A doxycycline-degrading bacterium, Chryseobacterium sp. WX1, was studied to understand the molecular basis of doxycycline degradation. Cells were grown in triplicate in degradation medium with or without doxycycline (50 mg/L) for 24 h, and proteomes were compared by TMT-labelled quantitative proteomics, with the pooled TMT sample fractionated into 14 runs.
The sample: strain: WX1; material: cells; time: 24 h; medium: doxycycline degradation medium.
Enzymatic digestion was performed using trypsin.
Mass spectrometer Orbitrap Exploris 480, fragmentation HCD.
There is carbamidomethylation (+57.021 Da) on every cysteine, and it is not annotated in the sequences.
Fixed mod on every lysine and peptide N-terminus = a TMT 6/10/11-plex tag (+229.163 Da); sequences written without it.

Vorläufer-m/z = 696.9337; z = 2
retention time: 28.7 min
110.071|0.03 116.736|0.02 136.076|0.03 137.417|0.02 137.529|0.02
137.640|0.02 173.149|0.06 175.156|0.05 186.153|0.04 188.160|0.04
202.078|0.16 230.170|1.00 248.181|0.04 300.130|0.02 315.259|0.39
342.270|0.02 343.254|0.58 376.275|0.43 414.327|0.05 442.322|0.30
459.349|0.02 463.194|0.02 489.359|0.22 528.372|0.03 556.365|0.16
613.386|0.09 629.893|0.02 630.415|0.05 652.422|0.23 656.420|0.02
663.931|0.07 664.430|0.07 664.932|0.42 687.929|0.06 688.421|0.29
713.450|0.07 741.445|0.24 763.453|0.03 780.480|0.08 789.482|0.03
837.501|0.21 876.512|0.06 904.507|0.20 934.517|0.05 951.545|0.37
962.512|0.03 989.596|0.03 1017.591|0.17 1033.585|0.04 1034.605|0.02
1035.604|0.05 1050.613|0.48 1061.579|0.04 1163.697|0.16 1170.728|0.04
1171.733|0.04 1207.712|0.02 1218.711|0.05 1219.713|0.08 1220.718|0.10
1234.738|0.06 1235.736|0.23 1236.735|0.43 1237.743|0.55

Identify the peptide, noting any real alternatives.
IVNGQYLK
ID confidence: 99%

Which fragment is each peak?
{"136.076": "imm(Y)", "230.170": "whole tag", "300.130": "internal NGQ", "315.259": "a1", "343.254": "b1", "376.275": "y1", "414.327": "a2", "442.322": "b2", "463.194": "internal NGQY", "489.359": "y2", "528.372": "a3", "556.365": "b3", "613.386": "b4", "652.422": "y3", "687.929": "parent-H2O++", "688.421": "parent-NH3++", "713.450": "a5", "741.445": "b5", "763.453": "y4-NH3", "780.480": "y4", "837.501": "y5", "876.512": "a6", "904.507": "b6", "934.517": "y6-NH3", "951.545": "y6", "989.596": "a7", "1017.591": "b7", "1033.585": "y7-NH3", "1050.613": "y7"}